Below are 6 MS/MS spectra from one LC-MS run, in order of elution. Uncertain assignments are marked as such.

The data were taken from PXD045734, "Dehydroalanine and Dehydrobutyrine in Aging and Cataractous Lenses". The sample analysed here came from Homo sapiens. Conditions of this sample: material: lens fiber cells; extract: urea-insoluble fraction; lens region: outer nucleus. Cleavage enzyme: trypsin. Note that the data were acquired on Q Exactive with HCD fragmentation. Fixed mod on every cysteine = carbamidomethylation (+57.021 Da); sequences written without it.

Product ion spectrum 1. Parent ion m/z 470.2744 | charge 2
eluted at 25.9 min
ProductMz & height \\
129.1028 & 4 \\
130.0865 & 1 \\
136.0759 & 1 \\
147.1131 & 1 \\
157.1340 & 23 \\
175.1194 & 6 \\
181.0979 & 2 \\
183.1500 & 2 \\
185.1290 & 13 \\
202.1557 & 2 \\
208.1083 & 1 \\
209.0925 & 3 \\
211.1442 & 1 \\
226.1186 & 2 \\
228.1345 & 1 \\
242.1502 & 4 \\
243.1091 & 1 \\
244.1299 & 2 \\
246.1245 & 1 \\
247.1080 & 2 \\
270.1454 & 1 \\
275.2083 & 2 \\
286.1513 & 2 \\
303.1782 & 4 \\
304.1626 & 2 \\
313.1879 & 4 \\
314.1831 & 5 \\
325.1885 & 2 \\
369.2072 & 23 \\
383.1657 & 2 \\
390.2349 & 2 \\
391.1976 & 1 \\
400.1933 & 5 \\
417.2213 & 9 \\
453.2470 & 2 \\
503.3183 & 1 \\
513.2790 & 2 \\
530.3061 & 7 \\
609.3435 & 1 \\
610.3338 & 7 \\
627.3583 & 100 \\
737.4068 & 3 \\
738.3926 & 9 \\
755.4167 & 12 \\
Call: ALQPLNQR
Confidence: 0.99
Other possibilities: n/a
Modifications: none | Observed mass: 938.534 Da | Order taken from the database: A1-L2
Annotation:
- y5+, 627.36
- a2+, 157.13
- b2+, 185.13
- y6+, 755.42
- y3+, 417.22
- y6-NH3+, 738.39
- y4+, 530.31
- y5-NH3+, 610.33
- y1+, 175.12
- y5++, 314.18
- y3-NH3+, 400.19
- y2+, 303.18
- b3+, 313.19
- internal LQ, 242.15
- internal PL-CO, 183.15
- y2-NH3+, 286.15
- internal QP, 226.12
- y4-NH3+, 513.28
- internal PLN, 325.19
- internal QPLN, 453.25
- internal NQ, 243.11
- internal PL, 211.14
- internal LN, 228.13

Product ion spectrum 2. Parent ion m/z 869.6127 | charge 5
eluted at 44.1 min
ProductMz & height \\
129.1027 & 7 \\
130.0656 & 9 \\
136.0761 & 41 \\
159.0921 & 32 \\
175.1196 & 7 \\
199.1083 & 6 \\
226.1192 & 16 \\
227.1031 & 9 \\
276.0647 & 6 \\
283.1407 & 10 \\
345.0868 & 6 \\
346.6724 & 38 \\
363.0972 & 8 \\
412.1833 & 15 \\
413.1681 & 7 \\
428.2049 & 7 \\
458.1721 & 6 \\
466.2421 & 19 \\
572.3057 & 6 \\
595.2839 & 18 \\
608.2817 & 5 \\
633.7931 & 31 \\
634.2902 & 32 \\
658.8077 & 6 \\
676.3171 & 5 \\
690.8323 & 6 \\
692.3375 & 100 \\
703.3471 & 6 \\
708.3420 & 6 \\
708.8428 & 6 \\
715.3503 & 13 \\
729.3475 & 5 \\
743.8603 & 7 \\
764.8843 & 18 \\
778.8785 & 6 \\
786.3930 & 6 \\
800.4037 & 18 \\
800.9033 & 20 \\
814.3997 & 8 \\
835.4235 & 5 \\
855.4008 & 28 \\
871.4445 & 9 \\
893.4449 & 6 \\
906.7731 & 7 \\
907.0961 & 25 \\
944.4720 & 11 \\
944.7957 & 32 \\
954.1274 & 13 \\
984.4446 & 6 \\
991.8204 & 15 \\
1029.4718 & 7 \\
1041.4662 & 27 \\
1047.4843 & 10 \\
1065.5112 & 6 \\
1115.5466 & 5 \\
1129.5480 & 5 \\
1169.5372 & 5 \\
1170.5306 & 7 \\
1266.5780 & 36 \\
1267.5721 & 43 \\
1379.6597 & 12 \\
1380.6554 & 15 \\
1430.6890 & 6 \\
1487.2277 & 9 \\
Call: CNSIK[Acetyl]VEGGTWAVYERPNFAGYM[Oxidation]YILPQGEYPEYQR
Confidence: 0.90
Other possibilities: n/a
Modifications: acetylation on K5 and oxidation on M23 | Observed mass: 4343.027 Da | Order taken from the database: C1-F19, A20-I25, P27-Q28, Y34-Q35
Annotation:
- y5+, 692.34
- y10+ M+1, 1267.57
- immonium Y, 136.08
- y5++, 346.67
- y10+, 1266.58
- immonium W, 159.09
- y10++ M+1, 634.29
- y10++, 633.79
- y6+, 855.40
- y8+, 1041.47
- y3+, 466.24
- y4+, 595.28
- internal PQ, 226.12
- internal PQGE, 412.18
- y11+ M+1, 1380.66
- y11+, 1379.66
- y17++, 1047.48
- internal PQG, 283.14
- internal PE, 227.10
- y1+, 175.12
- y6++, 428.20
- b3-NH3+, 345.09
- internal PE-CO, 199.11
- y7+, 984.44
- b4-NH3+, 458.17

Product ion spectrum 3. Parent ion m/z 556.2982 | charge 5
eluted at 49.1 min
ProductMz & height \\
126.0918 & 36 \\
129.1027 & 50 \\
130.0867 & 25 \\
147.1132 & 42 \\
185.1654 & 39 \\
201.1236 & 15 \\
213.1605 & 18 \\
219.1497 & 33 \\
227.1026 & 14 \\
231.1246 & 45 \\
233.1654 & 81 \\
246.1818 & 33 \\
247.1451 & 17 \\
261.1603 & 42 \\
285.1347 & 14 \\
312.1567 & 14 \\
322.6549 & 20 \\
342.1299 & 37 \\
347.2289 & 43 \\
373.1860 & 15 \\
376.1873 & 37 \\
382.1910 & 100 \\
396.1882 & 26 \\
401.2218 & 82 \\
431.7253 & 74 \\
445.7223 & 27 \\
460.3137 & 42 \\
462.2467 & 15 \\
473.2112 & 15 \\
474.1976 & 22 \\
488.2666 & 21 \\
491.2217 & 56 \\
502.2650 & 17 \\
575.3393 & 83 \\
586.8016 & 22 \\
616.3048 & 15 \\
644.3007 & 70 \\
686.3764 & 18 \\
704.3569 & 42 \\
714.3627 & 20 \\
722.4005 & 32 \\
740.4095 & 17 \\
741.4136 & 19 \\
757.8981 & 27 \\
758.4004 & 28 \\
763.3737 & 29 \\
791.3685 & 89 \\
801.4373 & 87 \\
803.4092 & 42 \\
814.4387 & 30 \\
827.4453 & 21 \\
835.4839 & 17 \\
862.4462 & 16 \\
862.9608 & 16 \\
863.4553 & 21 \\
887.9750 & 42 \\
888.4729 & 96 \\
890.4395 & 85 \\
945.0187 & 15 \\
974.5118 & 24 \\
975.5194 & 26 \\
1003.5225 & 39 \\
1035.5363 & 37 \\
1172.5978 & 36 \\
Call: SDRDK[Acetyl]FVIFLDVKHFSPEDLTVK
Confidence: 0.95
Other possibilities: [Acetyl]-SDRDKFVIFLDVKHFSPEDLTVK (0.05)
Modifications: acetylation on K5 | Observed mass: 2776.455 Da | Order taken from the database: S1-D4, D11-K13, P17-E18
Annotation for the first candidate:
- y8+, 888.47
- b6+, 791.37
- y7+, 801.44
- b7+, 890.44
- y5+, 575.34
- y7++, 401.22
- internal IF-CO, 233.17
- b5+, 644.30
- y1-H2O+, 129.10
- y3+, 347.23
- y1+, 147.11
- y15++, 887.98
- y4+, 460.31
- internal IF, 261.16
- b8+, 1003.52
- internal VI-CO, 185.17
- internal PED, 342.13
- internal FLD, 376.19
- y9+, 1035.54
- immonium K(ac)-NH3, 126.09
- y10+, 1172.60
- y2+, 246.18
- internal FV-CO, 219.15
- y14++, 814.44
- a6+, 763.37
- y13++ M+1, 758.40
- b7++, 445.72
- y13++, 757.90
- b6++, 396.19
- y1-NH3+, 130.09
- b4+, 474.20
- y10++, 586.80
- b14-NH3++, 863.46
- b5++, 322.65
- y6-H2O+, 686.38
- internal VI, 213.16
- internal FV, 247.15
- b8++, 502.27
- b14-H2O++, 862.96
- a7+, 862.45
- internal TV, 201.12
- a5+, 616.30
- internal PE, 227.10
- internal HF, 285.13

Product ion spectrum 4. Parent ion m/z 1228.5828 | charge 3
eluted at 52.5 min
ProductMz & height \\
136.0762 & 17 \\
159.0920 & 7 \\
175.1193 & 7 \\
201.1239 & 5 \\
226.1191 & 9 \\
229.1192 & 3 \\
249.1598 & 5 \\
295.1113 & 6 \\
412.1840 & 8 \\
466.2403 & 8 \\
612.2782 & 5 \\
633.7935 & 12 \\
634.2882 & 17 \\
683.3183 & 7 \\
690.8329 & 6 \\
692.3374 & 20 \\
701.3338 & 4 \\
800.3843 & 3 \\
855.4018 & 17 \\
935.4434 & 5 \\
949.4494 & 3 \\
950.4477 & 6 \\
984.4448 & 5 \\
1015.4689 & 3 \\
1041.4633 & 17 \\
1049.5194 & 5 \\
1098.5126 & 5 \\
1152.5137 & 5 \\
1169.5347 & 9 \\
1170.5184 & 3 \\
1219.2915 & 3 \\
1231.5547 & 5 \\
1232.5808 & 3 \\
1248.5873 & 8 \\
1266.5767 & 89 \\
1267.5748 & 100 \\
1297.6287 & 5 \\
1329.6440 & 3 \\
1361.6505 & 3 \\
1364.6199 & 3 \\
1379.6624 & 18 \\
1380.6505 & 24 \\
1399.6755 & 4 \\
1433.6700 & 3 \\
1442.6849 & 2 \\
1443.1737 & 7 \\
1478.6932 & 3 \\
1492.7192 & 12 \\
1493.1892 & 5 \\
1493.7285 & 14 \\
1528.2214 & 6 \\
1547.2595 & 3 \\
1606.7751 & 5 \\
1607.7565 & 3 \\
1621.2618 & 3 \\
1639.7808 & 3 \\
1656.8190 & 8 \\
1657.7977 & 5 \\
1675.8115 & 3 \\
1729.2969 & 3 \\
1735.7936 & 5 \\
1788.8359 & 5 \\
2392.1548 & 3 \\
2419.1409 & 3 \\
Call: VEGGTWAVYERPNFAGYMYILPQGEYPEYQR
Confidence: 0.99
Other possibilities: n/a
Modifications: none | Observed mass: 3682.727 Da | Order taken from the database: V1-E2, G3-A7, Y9-R11, P12-F14, A15-Y17, M18-I20, P27-E28, Y29-Q30
Annotation:
- y10+ M+1, 1267.57
- y10+, 1266.58
- y5+, 692.34
- y11+, 1379.66
- y6+, 855.40
- y8+, 1041.46
- immonium Y, 136.08
- y10++, 633.79
- internal PQ, 226.12
- y9+, 1169.53
- b11+, 1248.59
- y3+, 466.24
- internal PQGE, 412.18
- immonium W, 159.09
- b7-H2O+, 683.32
- y1+, 175.12
- internal YM, 295.11
- b6-H2O+, 612.28
- a2+, 201.12
- y7+, 984.44
- b14+, 1606.78
- y9-NH3+, 1152.51
- b7+, 701.33
- y20-NH3+, 2419.14
- b2+, 229.12
- b8+, 800.38
- y23-H2O++, 1433.67
- b17++, 949.45
- y11-H2O+, 1361.65
- y23++, 1442.68

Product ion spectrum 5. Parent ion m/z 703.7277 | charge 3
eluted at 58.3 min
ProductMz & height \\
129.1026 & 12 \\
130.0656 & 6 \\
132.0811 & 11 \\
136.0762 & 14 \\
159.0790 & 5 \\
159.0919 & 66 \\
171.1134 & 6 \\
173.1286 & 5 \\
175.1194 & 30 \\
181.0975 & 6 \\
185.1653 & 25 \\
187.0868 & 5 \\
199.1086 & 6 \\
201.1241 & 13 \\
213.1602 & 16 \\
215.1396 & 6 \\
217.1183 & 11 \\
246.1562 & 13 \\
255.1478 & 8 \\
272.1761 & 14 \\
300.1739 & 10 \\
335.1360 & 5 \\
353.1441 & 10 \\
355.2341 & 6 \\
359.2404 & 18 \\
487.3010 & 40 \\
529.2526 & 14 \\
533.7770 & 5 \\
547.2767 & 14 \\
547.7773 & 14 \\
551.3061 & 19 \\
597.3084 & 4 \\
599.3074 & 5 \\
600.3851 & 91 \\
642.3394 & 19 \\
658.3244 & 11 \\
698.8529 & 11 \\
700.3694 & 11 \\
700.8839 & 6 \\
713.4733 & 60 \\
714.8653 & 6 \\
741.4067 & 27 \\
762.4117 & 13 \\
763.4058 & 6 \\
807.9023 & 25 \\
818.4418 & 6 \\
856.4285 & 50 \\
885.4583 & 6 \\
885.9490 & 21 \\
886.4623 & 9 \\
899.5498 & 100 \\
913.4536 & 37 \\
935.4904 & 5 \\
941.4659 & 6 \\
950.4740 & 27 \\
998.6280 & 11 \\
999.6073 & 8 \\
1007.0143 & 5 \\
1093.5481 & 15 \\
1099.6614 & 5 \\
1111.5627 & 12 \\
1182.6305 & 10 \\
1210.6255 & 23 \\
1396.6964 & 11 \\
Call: AWRDIVDGPTVWLLQLAR
Confidence: 0.99
Other possibilities: n/a
Modifications: none | Observed mass: 2108.161 Da | Order taken from the database: A1-D4
Annotation:
- y7+, 899.55
- y5+, 600.39
- immonium W, 159.09
- y6+, 713.47
- b7+, 856.43
- y4+, 487.30
- b8+, 913.45
- y1+, 175.12
- b6+, 741.41
- internal IV-CO, 185.17
- b11+, 1210.63
- b5+, 642.34
- y3+, 359.24
- internal IV, 213.16
- b10-H2O+, 1093.55
- b10-NH3++, 547.78
- internal WL-CO, 272.18
- b10-H2O++, 547.28
- b4+, 529.25
- y2+, 246.16
- internal TV, 201.12
- b10+, 1111.56
- b12++, 698.85
- y8+, 998.63
- b12+, 1396.70
- a11+, 1182.63
- internal WL, 300.17
- internal PT-CO, 171.11
- a8+, 885.46
- internal PT, 199.11
- internal LLQ, 355.23
- internal PT-H2O, 181.10
- internal TV-CO, 173.13
- y9+, 1099.66
- b11-NH3++, 597.31

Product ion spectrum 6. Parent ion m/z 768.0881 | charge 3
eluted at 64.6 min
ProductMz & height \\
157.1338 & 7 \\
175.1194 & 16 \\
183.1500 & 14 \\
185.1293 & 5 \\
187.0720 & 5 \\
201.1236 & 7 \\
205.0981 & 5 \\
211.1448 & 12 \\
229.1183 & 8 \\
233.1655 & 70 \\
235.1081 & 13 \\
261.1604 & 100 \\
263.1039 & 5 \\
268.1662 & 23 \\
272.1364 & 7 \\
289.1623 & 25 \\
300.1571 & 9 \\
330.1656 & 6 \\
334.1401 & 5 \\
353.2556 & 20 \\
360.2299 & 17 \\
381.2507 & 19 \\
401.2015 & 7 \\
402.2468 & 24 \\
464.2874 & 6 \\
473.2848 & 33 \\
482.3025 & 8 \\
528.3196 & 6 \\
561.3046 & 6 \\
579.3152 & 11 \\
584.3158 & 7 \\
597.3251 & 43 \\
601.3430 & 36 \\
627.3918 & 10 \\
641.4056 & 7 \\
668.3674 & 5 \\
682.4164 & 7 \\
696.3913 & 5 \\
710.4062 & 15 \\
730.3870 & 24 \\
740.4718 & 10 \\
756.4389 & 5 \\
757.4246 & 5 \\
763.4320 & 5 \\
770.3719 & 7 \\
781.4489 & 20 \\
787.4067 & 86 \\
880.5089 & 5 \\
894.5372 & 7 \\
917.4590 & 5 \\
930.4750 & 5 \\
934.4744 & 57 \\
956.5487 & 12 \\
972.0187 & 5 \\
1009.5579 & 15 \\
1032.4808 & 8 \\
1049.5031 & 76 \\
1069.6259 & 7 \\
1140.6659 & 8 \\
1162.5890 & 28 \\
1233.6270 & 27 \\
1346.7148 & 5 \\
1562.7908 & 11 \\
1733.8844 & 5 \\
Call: unidentified
Observed mass: 2301.242 Da